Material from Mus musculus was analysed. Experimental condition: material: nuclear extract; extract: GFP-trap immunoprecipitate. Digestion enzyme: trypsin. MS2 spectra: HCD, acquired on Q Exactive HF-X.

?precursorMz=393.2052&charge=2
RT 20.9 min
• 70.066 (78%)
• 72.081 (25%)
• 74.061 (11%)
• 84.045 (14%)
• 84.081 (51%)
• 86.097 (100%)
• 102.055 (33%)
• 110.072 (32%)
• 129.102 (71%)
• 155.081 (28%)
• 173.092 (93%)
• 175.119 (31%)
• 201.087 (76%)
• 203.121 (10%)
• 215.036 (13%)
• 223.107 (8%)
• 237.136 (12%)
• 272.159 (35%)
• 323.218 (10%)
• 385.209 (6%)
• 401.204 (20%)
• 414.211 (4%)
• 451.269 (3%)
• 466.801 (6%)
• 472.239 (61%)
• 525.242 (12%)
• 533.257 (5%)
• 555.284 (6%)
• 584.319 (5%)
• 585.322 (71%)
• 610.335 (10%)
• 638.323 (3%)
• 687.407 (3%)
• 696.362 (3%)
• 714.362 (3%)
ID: AELAESR(+10)
Probability correct: 0.99
Next best: none found
Calculated monoisotopic mass: 784.3955 Da
Precursor error: +0.5 ppm
Explained intensity: 54%
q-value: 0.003
Matched peaks:
  84.045 imm. E-18
  86.097 imm. L/I
  102.055 imm. E
  173.092 a2
  201.087 b2
  272.159 y2
  385.209 b4
  401.204 y3
  472.239 y4
  585.322 y5
  696.362 y6-18
  714.362 y6